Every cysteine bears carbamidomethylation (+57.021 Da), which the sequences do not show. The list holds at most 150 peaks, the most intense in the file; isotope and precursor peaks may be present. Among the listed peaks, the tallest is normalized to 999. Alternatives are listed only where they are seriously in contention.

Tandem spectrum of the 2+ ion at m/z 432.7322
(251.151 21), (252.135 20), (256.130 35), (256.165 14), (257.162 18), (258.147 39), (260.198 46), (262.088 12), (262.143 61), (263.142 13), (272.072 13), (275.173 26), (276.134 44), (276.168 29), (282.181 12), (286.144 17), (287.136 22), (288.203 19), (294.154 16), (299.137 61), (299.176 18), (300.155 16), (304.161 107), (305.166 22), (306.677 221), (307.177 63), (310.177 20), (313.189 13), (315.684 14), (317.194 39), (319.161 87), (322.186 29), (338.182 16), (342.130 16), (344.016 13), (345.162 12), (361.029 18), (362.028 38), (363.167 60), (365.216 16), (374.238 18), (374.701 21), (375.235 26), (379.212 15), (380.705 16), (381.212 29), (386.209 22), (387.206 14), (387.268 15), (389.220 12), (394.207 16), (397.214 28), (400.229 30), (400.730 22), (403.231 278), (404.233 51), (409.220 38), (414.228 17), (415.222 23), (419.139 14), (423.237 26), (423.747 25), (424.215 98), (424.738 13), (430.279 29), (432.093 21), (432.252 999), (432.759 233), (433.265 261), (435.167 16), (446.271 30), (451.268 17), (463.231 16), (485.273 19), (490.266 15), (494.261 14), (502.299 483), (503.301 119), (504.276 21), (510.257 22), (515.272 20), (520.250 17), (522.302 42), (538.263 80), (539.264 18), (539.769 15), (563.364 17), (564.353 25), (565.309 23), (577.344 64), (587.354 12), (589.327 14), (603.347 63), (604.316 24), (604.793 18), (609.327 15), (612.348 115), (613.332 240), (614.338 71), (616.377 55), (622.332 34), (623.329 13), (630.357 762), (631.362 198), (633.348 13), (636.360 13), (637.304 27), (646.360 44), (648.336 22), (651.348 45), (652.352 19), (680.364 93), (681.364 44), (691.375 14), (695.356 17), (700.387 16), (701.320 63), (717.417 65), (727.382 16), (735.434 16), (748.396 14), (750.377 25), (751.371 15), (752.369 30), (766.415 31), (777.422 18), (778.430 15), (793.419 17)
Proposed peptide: SFQVVER
Probability: 0.98
PTMs: none
Chemical formula: C38H61N11O12
Monoisotopic mass: 863.4501 Da
Intensity explained: 42%
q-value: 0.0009
Residues whose order the peaks leave open: E6-R7
Ion assignments: y2 304.16; y3 403.23; y4 502.30; y5 630.36; y5^2+ 315.68; y6 777.42; y6^2+ 389.22; b3 363.17; y2-17 287.14; y4-17 485.27; y5-18 612.35; y5-17 613.33; y5-18^2+ 306.68; y6-17^2+ 380.71; precursor-17^2+ 424.22; internal FQ 276.13; y2 iso1 305.17; y5-18^2+ iso1 307.18; y3 iso1 404.23; y4 iso1 503.30; y5-17 iso1 614.34; y5 iso1 631.36; y6 iso1 778.43

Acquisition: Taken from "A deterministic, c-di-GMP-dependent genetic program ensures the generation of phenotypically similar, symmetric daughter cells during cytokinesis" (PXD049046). Sampled organism(s): Myxococcus xanthus. Digestion of the proteins employed trypsin. Data were collected with HCD fragmentation on Orbitrap Exploris 480.